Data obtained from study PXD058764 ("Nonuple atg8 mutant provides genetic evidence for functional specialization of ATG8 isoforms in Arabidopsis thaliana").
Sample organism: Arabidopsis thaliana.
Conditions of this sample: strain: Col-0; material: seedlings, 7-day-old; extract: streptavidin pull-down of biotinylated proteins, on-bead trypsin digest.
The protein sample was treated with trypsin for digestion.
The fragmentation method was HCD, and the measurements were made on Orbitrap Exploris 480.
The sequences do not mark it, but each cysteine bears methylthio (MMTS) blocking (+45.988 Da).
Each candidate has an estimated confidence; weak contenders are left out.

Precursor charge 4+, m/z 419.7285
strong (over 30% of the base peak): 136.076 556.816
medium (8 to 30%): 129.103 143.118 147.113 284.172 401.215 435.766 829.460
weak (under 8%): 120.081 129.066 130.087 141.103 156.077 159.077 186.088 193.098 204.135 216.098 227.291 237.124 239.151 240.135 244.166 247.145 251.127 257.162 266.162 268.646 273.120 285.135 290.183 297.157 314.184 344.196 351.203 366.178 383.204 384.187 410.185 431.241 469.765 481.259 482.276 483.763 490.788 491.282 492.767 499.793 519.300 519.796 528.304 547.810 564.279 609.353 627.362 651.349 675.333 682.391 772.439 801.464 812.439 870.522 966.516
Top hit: KQSGYGGQTK[Methyl]PVFHK
Certainty: 0.90
Precursor mass error: +0.4 ppm
Explained intensity: 75%
Precursor neutral mass: 1674.885 Da
Interpreted peaks: {"b2-H2O++": 120.081, "y1-H2O": 129.103, "y1-NH3": 130.087, "imm(Y)": 136.076, "y1": 147.113, "int. GQ": 186.088, "int. QS": 216.098, "b2-H2O": 239.151, "b2-NH3": 240.135, "int. TK[Methyl]": 244.166, "int. VF": 247.145, "b2": 257.162, "y2-H2O": 266.162, "int. QSG": 273.120, "y2": 284.172, "int. FH": 285.135, "y5++": 314.184, "b3": 344.196, "b4-H2O": 383.204, "b4-NH3": 384.187, "b4": 401.215, "y3": 431.241, "y7++": 435.766, "int. PVFH": 481.259, "y8-H2O++": 490.788, "y8-NH3++": 491.282, "y8++": 499.793, "y9-H2O++": 519.300, "y9-NH3++": 519.796, "y9++": 528.304, "y10-H2O++": 547.810, "y10++": 556.816, "b5": 564.279, "y5": 627.362, "y7": 870.522}